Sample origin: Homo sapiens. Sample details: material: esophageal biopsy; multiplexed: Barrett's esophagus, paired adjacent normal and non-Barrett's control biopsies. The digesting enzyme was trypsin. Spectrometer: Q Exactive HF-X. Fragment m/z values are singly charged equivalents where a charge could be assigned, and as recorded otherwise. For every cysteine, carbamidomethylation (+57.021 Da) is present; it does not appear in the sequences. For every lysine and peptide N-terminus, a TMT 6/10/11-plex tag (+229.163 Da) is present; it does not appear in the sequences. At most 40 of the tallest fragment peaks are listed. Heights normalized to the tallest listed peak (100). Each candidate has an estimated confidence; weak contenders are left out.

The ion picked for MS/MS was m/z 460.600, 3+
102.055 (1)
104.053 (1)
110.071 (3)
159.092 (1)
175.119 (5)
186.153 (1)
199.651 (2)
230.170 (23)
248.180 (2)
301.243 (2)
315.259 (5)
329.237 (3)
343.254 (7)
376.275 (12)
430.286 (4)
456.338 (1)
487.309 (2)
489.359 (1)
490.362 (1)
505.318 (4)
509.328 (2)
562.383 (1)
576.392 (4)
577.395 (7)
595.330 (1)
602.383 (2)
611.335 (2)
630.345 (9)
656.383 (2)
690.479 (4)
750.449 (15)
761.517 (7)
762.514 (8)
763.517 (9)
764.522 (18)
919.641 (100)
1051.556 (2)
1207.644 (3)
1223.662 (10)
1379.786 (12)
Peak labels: 175.119: y1+, 750.449: y4+, 1051.556: y6+, 329.237: b1+, 630.345: b3+, 602.383: y3-NH3+, 301.243: a1+, 1379.786: precursor+, 104.053: immonium M, 159.092: immonium W, 230.170: cleaved tag
Match: VWDMSKR
Match probability: 0.85
Other contenders: something unlisted, probability 0.15
Modified residues: only the fixed ones; Elemental formula: C56[13C]8H104N14[15N]2O15S; Calculated mass: 1378.7797 Da; Bonds covered: 3 of 6; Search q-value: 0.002; Taxon: Homo sapiens; Order not fixed by the main ion series: W2-D3, M4-K6